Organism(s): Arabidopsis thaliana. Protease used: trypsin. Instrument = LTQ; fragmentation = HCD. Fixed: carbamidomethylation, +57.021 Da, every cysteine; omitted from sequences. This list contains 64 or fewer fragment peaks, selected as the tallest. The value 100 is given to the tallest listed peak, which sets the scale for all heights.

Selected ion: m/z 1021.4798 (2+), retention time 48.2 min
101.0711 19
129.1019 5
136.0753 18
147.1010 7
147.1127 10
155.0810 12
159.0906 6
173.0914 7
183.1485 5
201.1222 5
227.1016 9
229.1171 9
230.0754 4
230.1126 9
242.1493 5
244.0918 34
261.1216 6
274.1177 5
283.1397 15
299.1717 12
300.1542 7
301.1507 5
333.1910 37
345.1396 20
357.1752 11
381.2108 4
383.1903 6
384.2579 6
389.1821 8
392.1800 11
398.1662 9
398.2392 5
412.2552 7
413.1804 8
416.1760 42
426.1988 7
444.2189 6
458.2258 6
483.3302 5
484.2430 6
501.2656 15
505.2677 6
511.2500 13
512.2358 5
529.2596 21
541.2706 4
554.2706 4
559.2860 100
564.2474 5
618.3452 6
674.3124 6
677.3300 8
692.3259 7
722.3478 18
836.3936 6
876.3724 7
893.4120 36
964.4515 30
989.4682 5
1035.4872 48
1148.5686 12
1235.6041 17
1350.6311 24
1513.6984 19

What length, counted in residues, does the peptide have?
18 residues in total.

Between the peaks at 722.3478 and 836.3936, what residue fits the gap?
The spacing of 114.0458 matches asparagine (N), whose residue mass is 114.0429.

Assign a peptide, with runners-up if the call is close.
ATQDLYDSIAAGNYPEWK (prob. 99%)

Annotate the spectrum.
y4 (559.2860) | y9 (1035.4872) | b4 (416.1760) | y2 (333.1910) | y7 (893.4120) | QD internal (244.0918) | y8 (964.4515) | y12 (1350.6311) | b5 (529.2596) | TQD internal (345.1396) | Q immonium (101.0711) | y13 (1513.6984) | y5 (722.3478) | Y immonium (136.0753) | y11 (1235.6041) | b3-18 (283.1397) | a5 (501.2656) | b5-18 (511.2500) | y10 (1148.5686) | b2-18 (155.0810) | DLY internal (392.1800) | QDL internal (357.1752) | y1 (147.1127) | PE internal (227.1016) | b4-18 (398.1662) | DL internal (229.1171) | TQ internal (230.1126) | PEW internal (413.1804) | b8-18 (876.3724) | b2 (173.0914) | b6 (692.3259) | b6-18 (674.3124) | W immonium (159.0906) | y6 (836.3936) | y3-18 (444.2189) | YP internal (261.1216) | TQDL internal (458.2258) | SI internal (201.1222) | b3 (301.1507) | b5-17 (512.2358) | y1-18 (129.1019) | y4-18 (541.2706)

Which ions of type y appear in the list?
y1, y2, y4, y5, y6, y7, y8, y9, y10, y11, y12 and y13.